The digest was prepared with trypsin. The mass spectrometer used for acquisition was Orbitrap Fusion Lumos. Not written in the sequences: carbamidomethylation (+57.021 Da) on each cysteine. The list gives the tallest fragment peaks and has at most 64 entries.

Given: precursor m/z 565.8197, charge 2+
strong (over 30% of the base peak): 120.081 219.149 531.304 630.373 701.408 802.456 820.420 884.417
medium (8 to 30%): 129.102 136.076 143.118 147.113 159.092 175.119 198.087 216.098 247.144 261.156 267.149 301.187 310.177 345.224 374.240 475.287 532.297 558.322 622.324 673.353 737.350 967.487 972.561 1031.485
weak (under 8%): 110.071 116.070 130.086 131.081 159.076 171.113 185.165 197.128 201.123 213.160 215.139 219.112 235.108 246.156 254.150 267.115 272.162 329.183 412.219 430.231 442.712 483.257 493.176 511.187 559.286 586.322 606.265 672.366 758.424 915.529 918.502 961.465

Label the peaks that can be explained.
175.119 = y1, 246.156 = y2, 345.224 = y3, 531.304 = y4, 630.373 = y5, 701.408 = y6, 802.456 = y7, 972.561 = y9, 159.076 = b2, 216.098 = b3, 329.183 = b4, 430.231 = b5, 198.087 = b3-H2O, 412.219 = b5-H2O, 483.257 = b6-H2O, 131.081 = a2, 301.187 = a4, 254.150 = internal GLT-H2O, 272.162 = internal GLT, 159.092 = imm. W

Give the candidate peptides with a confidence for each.
ASGLTAVWVAR (very high)

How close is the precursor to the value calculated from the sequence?
Theory gives m/z 565.8195; the error is then +0.4 ppm.

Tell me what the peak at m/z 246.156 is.
m/z 246.156, ion y2, the last 2 residues (AR), charge 1+.

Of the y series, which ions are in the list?
y1, y2, y3, y4, y5, y6, y7 and y9.

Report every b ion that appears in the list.
b2, b3, b4 and b5.